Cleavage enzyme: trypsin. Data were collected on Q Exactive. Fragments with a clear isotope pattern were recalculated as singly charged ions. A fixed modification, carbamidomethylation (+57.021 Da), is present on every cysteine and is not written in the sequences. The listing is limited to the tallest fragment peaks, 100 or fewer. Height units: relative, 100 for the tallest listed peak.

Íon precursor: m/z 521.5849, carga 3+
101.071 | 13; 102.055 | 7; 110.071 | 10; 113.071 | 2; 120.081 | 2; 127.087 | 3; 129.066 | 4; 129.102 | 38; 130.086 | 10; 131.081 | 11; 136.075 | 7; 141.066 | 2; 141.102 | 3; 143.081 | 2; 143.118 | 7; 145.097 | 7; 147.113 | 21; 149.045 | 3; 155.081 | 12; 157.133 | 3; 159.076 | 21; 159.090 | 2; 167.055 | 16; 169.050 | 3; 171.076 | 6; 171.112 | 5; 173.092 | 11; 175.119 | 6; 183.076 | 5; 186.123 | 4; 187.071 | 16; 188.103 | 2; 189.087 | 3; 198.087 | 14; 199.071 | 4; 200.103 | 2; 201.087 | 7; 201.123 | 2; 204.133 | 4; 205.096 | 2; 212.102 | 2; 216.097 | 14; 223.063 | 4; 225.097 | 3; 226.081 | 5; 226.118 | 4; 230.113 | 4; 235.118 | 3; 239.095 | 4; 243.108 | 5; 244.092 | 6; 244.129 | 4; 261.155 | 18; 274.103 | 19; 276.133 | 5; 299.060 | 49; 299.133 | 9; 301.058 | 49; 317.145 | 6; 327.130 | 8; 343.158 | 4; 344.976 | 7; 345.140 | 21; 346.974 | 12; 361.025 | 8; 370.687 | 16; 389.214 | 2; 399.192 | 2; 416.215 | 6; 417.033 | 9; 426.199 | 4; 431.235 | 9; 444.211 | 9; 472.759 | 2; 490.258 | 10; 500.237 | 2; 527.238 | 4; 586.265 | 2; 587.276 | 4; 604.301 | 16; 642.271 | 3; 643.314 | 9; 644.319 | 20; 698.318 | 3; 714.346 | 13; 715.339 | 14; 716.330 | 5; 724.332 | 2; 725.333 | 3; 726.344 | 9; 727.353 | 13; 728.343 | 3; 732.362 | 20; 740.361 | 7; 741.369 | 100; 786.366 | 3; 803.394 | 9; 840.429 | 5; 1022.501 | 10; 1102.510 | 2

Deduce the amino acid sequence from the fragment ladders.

With m/z 521.5849 and charge 3+, the precursor has a neutral mass of 1561.733 Da.

Reading from the C-terminal end, the y series starts at water plus a proton (19.018):
y1 147.113: +128.095 = K
y2 261.155: +114.042 = N
y3 389.214: +128.059 = Q
y4 490.258: +101.044 = T
y5 604.301: +114.043 = N
y6 732.362: +128.061 = Q
y7 803.394: +71.032 = A
From the final y ion to the full peptide (MH+): 759.35 = a stretch that the mass alone does not identify

b series | from N-terminus | start H+ (1.007):
b2 159.076: +158.069 = maybe A + S, or G + T; order not shown
b3 274.103: +115.027 = D
b4 345.140: +71.037 = A
b5 444.211: +99.071 = V

From b 444.211, y 803.394 and the neutral mass: 316.14 = maybe C(+57.02) + R; order not shown

Putting the steps together: [158.069 Da]DAV[316.14 Da]AQNTQNK. This is not a full sequence.

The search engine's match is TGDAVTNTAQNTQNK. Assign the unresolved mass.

158.069: TG, 158.069 by calculation
316.14: TNT, 316.138 by calculation
The whole peptide comes to 1561.733 Da, against 1561.733 measured.

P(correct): 0.99
Fragment annotation: 147.113 = y1 | 261.155 = y2 | 131.081 = y2++ | 389.214 = y3 | 490.258 = y4 | 604.301 = y5 | 732.362 = y6 | 803.394 = y7 | 159.076 = b2 | 274.103 = b3 | 345.140 = b4 | 444.211 = b5 | 129.102 = y1-H2O | 130.086 = y1-NH3 | 244.129 = y2-NH3 | 587.276 = y5-NH3 | 714.346 = y6-H2O | 715.339 = y6-NH3 | 786.366 = y7-NH3 | 1102.510 = y10-NH3 | 141.066 = b2-H2O | 327.130 = b4-H2O | 426.199 = b5-H2O | 527.238 = b6-H2O | 642.271 = b7-NH3 | 317.145 = a4 | 416.215 = a5 | 244.092 = int GDA | 343.158 = int GDAV | 101.071 = imm Q